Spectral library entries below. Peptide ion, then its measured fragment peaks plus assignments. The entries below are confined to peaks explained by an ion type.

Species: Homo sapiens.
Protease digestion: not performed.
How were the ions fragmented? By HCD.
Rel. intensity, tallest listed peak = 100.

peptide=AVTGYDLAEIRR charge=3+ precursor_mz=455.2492
136.076 23 <imm. Y>;
143.118 65 <a2>;
157.133 4 <int LA-CO>;
159.076 4 <int TG>;
171.113 20 <b2>;
175.119 17 <y1>;
185.129 8 <int LA>;
222.655 4 <y3++>;
322.696 5 <y5++>;
370.729 4 <y6-NH3++>;
379.238 27 <y6++>;
427.281 4 <y3-NH3>;
436.751 9 <y7++>;
437.166 7 <int TGYD>;
444.305 6 <y3>;
518.281 11 <y8++>;
546.794 36 <y9++>;
556.318 4 <y4-NH3>;
573.348 4 <y4>;
588.307 6 <y10-H2O++>;
597.317 100 <y10++>;
627.355 10 <y5-NH3>;
644.382 8 <y5>;
740.437 4 <y6-NH3>;
855.465 11 <y7-NH3>;
872.501 6 <y7>
Certainty: confident

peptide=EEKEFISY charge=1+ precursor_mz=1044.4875
231.098 9 <a2>;
259.094 9 <b2>;
269.114 12 <y2>;
387.188 23 <b3>;
390.204 12 <int EFI>;
405.213 15 <int KEF>;
488.237 6 <a4>;
498.220 100 <b4-H2O>;
516.232 84 <b4>;
518.298 20 <int KEFI>;
534.258 12 <int EKEF>;
635.301 21 <a5>;
645.288 38 <b5-H2O>;
663.298 51 <b5>;
748.388 16 <a6>;
758.366 17 <b6-H2O>;
776.384 22 <b6>;
786.408 13 <y6>
Certainty: confident

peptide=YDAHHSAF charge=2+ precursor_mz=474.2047
110.072 29 <imm. H>;
120.081 26 <imm. F>;
131.081 4 <int SA-CO>;
136.076 100 <imm. Y>;
159.076 6 <int SA>;
166.086 31 <y1>;
225.098 16 <int HS>;
237.123 7 <y2>;
251.103 20 <a2>;
275.125 6 <int HH>;
279.098 16 <b2>;
296.135 6 <int HSA>;
324.131 8 <int DAH>;
346.160 8 <int AHH>;
347.139 11 <b6-H2O++>;
356.146 15 <b6++>;
382.660 5 <b7-H2O++>;
391.665 5 <b7++>;
392.673 5 <y7++>;
433.194 13 <int AHHS>;
443.205 8 <y4-H2O>;
459.197 4 <a4>;
461.211 19 <y4>;
487.192 6 <b4>;
596.256 6 <a5>;
598.271 8 <y5>;
624.253 6 <b5>;
669.308 12 <y6>;
711.281 9 <b6>;
764.308 4 <b7-H2O>;
766.331 4 <y7-H2O>;
782.316 6 <b7>;
784.338 18 <y7>
Certainty: confident

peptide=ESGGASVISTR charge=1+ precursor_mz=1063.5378
175.119 23 <y1>;
273.120 4 <int SGGA>;
276.167 8 <y2>;
363.198 4 <y3>;
384.150 9 <b5-H2O>;
402.160 5 <b5>;
461.199 3 <a6>;
471.184 15 <b6-H2O>;
476.283 5 <y4>;
489.195 7 <b6>;
560.267 6 <a7>;
570.252 21 <b7-H2O>;
575.352 3 <y5>;
588.261 11 <b7>;
662.383 3 <y6>;
683.334 5 <b8-H2O>;
701.352 5 <b8>;
788.387 2 <b9>;
847.472 5 <y9>;
916.478 2 <y10-H2O>;
934.491 30 <y10>;
1045.527 100 <p-H2O>;
1046.504 9 <p-NH3>
Certainty: confident

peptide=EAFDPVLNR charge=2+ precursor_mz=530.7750
120.081 42 <imm. F>;
173.092 19 <a2>;
175.120 6 <y1>;
183.078 8 <b2-H2O>;
201.088 14 <b2>;
289.164 6 <y2>;
299.687 20 <y5++>;
312.158 8 <int DPV>;
402.247 14 <y3>;
501.317 12 <y4>;
598.367 100 <y5>;
713.395 20 <y6>;
860.460 18 <y7>
Certainty: confident

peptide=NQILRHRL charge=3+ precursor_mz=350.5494
110.071 16 <imm. H>;
112.087 5 <imm. R-NH3>;
213.133 4 <y3++>;
226.081 5 <b2-NH3>;
282.671 8 <y4-NH3++>;
288.202 4 <y2>;
291.185 47 <y4++>;
339.211 14 <y5-NH3++>;
347.727 100 <y5++>;
395.757 5 <y6-NH3++>;
404.269 32 <y6++>;
425.263 14 <y3>;
451.266 6 <b4-H2O>;
459.786 7 <y7-NH3++>;
468.300 8 <y7++>;
564.337 7 <y4-NH3>;
677.417 4 <y5-NH3>
Certainty: confident